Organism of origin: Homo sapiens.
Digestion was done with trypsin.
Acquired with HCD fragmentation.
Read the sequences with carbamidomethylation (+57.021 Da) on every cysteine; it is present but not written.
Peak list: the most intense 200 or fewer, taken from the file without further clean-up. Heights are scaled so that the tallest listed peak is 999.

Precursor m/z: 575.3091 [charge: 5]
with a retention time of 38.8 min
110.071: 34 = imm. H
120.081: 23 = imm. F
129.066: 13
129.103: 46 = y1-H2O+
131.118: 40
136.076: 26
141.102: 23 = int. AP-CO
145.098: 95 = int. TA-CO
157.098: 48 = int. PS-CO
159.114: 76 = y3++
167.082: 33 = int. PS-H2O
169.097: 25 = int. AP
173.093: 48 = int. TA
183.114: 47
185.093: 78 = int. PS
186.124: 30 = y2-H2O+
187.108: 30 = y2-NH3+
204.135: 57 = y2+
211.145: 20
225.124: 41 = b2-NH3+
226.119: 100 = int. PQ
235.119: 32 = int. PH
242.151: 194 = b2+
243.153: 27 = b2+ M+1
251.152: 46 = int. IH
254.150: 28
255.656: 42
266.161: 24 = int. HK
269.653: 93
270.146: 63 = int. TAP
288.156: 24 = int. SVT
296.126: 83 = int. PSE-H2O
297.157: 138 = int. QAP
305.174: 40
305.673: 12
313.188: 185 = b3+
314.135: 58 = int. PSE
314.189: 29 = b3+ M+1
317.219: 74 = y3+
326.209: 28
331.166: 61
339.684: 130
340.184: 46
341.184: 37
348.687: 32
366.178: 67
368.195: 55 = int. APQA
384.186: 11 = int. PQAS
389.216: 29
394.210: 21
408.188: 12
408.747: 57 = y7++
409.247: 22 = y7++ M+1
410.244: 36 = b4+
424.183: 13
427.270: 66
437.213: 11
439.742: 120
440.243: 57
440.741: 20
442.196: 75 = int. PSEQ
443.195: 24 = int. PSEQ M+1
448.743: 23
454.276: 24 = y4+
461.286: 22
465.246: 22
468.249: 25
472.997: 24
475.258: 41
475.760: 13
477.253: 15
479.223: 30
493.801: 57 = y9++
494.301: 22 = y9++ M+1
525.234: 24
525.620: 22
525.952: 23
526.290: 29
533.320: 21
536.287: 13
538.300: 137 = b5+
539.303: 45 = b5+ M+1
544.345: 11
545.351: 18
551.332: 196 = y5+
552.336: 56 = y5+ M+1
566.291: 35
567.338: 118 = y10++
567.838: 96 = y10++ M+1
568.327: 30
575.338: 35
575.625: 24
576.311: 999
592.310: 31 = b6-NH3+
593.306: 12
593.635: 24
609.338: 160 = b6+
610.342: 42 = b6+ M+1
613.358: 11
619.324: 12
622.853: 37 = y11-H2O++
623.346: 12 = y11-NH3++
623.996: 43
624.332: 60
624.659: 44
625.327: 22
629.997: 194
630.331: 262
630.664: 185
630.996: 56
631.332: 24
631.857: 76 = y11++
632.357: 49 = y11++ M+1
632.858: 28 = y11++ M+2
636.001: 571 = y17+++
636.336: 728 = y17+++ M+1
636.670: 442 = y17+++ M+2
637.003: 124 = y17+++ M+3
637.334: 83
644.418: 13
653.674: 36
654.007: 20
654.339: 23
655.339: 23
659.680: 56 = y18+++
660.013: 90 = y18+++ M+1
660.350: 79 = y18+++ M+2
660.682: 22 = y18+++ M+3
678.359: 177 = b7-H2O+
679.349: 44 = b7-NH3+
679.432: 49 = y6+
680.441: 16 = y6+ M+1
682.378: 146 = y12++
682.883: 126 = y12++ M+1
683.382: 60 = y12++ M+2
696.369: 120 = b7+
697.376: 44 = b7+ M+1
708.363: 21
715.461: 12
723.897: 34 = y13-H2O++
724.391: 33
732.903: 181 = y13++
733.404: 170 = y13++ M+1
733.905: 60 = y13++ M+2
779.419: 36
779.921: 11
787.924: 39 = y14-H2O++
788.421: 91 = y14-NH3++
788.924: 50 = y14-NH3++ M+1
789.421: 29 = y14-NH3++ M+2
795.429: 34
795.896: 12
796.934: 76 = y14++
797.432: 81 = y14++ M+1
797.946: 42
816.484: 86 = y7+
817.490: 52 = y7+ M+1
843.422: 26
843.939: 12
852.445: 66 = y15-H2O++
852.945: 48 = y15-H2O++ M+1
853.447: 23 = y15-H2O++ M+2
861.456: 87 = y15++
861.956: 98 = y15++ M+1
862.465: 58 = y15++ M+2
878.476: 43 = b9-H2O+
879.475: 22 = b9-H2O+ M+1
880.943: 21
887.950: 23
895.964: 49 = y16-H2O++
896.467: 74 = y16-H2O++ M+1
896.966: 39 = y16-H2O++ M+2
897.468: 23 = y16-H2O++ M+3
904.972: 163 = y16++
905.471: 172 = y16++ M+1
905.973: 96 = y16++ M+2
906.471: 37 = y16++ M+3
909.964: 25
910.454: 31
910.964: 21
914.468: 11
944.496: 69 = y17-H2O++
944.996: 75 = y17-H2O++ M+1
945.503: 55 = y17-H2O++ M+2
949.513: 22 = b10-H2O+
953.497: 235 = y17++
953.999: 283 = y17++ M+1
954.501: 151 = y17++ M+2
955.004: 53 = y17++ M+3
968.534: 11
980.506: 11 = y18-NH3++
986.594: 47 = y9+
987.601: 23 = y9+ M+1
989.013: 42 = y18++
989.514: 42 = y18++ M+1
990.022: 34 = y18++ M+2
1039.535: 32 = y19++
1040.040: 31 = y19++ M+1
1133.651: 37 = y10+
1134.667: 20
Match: LQAPQASVTAPSEQTTEFGIHKPHLGK (99%)
Mods: none; Elemental formula: C127H202N36O40; Calculated monoisotopic mass: 2871.4879 Da; Precursor error: +7.4 ppm; Organism: Homo sapiens